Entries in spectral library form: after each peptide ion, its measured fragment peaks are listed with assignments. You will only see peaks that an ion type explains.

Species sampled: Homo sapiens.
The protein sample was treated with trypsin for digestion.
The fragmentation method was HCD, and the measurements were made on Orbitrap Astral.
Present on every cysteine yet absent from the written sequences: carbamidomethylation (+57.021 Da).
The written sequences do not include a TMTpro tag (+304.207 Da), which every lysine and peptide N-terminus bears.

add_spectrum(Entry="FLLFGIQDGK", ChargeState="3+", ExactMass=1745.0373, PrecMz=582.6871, peaks=[(120.082, 95, "Imm-F"), (367.210, 49, "y4-H2O++"), (376.214, 64, "y4++"), (451.318, 30, "y1"), (452.283, 100, "b1"), (490.331, 15, "y2-H2O"), (508.344, 16, "y2"), (565.369, 32, "b2"), (623.367, 84, "y3"), (678.447, 90, "b3"), (734.400, 24, "y4-NH3"), (882.540, 72, "b5")])
Estimated confidence: 99%

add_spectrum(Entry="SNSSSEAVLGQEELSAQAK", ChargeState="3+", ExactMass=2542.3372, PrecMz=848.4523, peaks=[(305.213, 14, "intact tag"), (428.216, 17, "LGQE internal"), (451.318, 82, "y1"), (522.355, 84, "y2"), (593.330, 14, "b3"), (650.416, 25, "y3"), (680.352, 18, "b4"), (721.450, 44, "y4"), (791.458, 9, "y5-NH3"), (808.485, 30, "y5"), (879.396, 18, "b6-NH3"), (896.420, 31, "b6"), (903.556, 8, "y6-H2O"), (967.460, 71, "b7"), (1049.497, 9, "b8-NH3"), (1066.543, 100, "b8")])
Estimated confidence: 99%

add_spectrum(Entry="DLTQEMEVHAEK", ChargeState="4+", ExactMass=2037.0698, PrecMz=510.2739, peaks=[(110.071, 43, "Imm-H"), (209.139, 8, "VH-CO internal"), (237.133, 8, "VH internal"), (258.108, 9, "QE internal"), (261.089, 10, "EM internal"), (305.213, 8, "intact tag"), (317.196, 10, "y3-H2O++"), (338.144, 6, "HAE internal"), (394.732, 37, "y4++"), (420.240, 100, "b1"), (444.268, 9, "y5++"), (451.318, 14, "y1"), (497.215, 5, "MEVH internal"), (499.785, 5, "y6-H2O++"), (505.331, 14, "a2"), (518.191, 5, "QEME internal"), (533.324, 62, "b2"), (574.306, 23, "y7++"), (580.362, 30, "y2"), (616.360, 29, "b3-H2O"), (634.370, 20, "b3"), (638.829, 16, "y8++"), (651.398, 44, "y3"), (762.436, 8, "b4"), (788.454, 11, "y4")])
Estimated confidence: 99%

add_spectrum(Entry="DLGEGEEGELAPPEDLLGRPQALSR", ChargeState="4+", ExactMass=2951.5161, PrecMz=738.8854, peaks=[(342.128, 8, "PED internal"), (442.756, 23, "y8++"), (516.955, 11, "y14+++"), (533.324, 16, "b2"), (555.838, 11, "y10++"), (562.350, 7, "a3"), (590.353, 25, "b3"), (671.379, 7, "y6"), (719.390, 27, "b4"), (726.401, 37, "y13++"), (774.922, 100, "y14++"), (776.400, 14, "b5"), (810.448, 10, "y15++"), (866.984, 16, "y16++"), (905.446, 15, "b6"), (1034.501, 14, "b7"), (1091.513, 6, "b8"), (1092.525, 7, "b8 isotope"), (1220.554, 6, "b9"), (1225.689, 4, "y11"), (1337.704, 8, "y12-NH3"), (1531.814, 4, "y14-NH3")])
Estimated confidence: 99%